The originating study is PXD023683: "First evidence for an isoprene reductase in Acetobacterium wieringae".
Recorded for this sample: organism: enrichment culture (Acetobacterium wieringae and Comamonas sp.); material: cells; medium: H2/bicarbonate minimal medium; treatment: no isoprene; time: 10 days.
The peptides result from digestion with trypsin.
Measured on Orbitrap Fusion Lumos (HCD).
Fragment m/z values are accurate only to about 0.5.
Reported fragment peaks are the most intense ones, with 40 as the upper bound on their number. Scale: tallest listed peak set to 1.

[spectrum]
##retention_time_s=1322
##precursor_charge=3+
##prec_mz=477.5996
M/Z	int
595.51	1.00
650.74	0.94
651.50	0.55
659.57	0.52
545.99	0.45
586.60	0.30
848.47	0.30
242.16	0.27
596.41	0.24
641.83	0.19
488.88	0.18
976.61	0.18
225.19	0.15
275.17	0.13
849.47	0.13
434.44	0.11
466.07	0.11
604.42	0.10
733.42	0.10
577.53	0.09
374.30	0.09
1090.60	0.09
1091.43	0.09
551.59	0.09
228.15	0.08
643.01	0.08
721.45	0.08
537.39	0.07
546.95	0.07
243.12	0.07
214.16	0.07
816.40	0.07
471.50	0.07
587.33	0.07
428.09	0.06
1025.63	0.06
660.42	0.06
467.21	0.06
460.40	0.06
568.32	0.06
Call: IQVNKDETEVKK
Estimated confidence: 99%
Alternatives: none
Chemical formula: C61H107N17O22
Calculated monoisotopic mass: 1429.7777 Da
Precursor mass error: -0.5 ppm
Explained intensity: 52%
Bond coverage: 9 of 11
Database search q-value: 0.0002
Precursor neutral mass: 1429.777 Da
Order not fixed by the main ion series: T8-E9
Annotated peaks:
  214.16 a2
  225.19 b2-NH3
  228.15 b4^2+
  242.16 b2
  275.17 y2
  374.30 y3
  488.88 y8^2+
  545.99 y9^2+
  587.33 y5-NH3
  595.51 y10^2+
  604.42 y5
  659.57 y11^2+
  733.42 y6
  848.47 y7
  849.47 y7 iso1
  976.61 y8
  1090.60 y9